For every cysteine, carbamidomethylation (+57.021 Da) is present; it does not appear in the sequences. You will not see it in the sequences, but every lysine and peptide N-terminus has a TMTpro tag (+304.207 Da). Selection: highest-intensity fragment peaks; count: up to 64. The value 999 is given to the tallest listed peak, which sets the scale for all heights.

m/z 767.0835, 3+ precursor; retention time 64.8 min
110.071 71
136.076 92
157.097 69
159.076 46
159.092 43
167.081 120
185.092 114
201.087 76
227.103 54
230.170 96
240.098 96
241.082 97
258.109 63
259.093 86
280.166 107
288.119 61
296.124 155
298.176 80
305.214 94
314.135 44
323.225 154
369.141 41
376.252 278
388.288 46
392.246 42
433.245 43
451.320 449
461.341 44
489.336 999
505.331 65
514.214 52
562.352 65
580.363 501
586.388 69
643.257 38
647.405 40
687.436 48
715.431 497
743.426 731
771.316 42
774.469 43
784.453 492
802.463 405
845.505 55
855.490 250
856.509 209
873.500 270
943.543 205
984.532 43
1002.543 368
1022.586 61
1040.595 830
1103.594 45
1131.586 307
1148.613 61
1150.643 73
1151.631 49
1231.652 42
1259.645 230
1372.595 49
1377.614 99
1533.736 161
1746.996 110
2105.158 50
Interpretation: ALPESAEEQPSLYEK 99%
Precursor error: +2.0 ppm; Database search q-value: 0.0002; From protein: Novel acetylcholine receptor chaperone (Tmem35a, Q6JAM9); Location: 144-158; Organism: Rattus norvegicus; Residues the ladder does not order: none
Marked peaks:
136.076  immonium Y
157.097  int PS-CO
159.076  int SA
167.081  int PS-H2O
185.092  int PS
201.087  int AE
227.103  int PE
240.098  int EQ-H2O
241.082  int EE-H2O
258.109  int EQ
259.093  int EE
280.166  int PSL-H2O
288.119  int ESA
296.124  int PES-H2O
298.176  int PSL
305.214  cleaved tag
314.135  int PES
376.252  b_1
451.320  y_1
461.341  a_2
489.336  b_2
514.214  int PESAE
562.352  y_2-H2O
580.363  y_2
586.388  b_3
643.257  int PESAEE
687.436  a_4
715.431  b_4
743.426  y_3
774.469  a_5
784.453  b_5-H2O
802.463  b_5
845.505  a_6
855.490  b_6-H2O
856.509  y_4
873.500  b_6
943.543  y_5
984.532  b_7-H2O
1002.543  b_7
1022.586  y_6-H2O
1040.595  y_6
1103.594  a_8
1131.586  b_8
1150.643  y_7-H2O
1151.631  y_7-NH3
1231.652  a_9
1259.645  b_9

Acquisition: Sample species: Rattus norvegicus. The sample: material: hippocampus; time: young adult (8 weeks old at start); tmt mix: ethanol gavage and water gavage rats; fraction: 16. Proteins were digested with trypsin. For these measurements the instrument was Q Exactive HF.